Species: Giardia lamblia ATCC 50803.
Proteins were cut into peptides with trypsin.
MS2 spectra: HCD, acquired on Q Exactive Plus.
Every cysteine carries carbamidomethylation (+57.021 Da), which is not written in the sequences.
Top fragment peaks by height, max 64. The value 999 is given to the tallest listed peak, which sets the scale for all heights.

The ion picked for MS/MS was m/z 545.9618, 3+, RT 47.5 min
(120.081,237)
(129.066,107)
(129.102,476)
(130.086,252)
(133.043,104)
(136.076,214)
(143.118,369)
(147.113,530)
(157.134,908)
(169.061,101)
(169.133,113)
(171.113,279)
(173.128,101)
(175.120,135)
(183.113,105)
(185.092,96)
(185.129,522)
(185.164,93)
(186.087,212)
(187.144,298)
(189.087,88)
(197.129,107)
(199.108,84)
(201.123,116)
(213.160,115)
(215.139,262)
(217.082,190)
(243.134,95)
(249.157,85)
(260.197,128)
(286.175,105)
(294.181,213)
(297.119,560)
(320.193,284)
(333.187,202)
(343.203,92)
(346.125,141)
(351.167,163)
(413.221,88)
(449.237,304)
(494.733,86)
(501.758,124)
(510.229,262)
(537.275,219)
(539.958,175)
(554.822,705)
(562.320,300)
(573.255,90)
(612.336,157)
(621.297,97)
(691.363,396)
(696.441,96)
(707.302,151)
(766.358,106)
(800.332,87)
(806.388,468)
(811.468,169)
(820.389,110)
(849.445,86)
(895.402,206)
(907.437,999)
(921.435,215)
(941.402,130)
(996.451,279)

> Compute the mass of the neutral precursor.
Result 1634.864 Da; calc: (m/z − 1.00728) × 3.

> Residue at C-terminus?
Lysine, written K.

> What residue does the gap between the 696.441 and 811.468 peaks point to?
Spacing 115.027 -> aspartate (D), residue mass 115.027.

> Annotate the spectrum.
y1 147.113; y2 260.197; y6 696.441; y7 811.468; y10(2+) 554.822; y11(2+) 612.336; b2 186.087; y1-18 129.102; y1-17 130.086; b2-17 169.061; b3-17 297.119; b5-18 510.229; precursor-18(3+) 539.958

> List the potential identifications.
QGQVDPSIDHTVVIK
P(correct): 99%

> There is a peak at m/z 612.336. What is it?
m/z 612.336 is identified as y11(2+), representing the last 11 residues (DPSIDHTVVIK), charge 2+.

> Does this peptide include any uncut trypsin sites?
None.